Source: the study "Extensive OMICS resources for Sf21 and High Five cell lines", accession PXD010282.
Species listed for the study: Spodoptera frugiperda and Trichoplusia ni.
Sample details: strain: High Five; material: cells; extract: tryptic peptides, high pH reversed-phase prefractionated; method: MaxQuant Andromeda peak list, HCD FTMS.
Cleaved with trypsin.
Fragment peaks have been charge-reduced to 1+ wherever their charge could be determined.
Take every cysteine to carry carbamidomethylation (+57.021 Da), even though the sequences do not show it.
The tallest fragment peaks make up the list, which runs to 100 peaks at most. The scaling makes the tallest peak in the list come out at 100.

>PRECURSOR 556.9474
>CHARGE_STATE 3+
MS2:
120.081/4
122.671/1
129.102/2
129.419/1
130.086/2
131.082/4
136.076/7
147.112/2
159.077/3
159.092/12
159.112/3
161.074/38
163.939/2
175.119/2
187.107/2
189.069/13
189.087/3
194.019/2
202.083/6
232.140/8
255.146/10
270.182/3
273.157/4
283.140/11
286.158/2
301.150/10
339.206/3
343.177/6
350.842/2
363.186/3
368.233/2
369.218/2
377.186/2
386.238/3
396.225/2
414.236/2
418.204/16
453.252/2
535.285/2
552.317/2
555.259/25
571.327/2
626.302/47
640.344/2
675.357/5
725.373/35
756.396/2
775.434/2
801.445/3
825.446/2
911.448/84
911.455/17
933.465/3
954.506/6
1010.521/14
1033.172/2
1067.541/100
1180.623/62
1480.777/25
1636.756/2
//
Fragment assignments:
159.09 imm(W)
159.11 int(SV-CO)
161.07 a2
175.12 y1
187.11 int(SV)
189.07 b2
202.08 int(GGS)
232.14 y2
270.18 int(VLG)
301.15 int(GGSV)
343.18 y3-H2O
363.19 y7^2
418.20 y4
555.26 y5
626.30 y6
640.34 y12^2
675.36 y13-NH3^2
725.37 y7
911.45 y8
1010.52 y9
1067.54 y10
1180.62 y11
1480.78 y15
Top candidate: GMGGSVLGVWVAHGEGR
Confidence: 99%
Lower-ranked matches: none in contention
PTMs: none
Elemental formula: C72H113N23O21S
Calculated mass: 1667.8202 Da
Precursor mass error: +0.1 ppm
Backbone bonds with an ion: 12 of 16
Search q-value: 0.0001
Observed mass: 1667.820 Da
Order taken from the database: G1-M2, G3-S5, G14-E15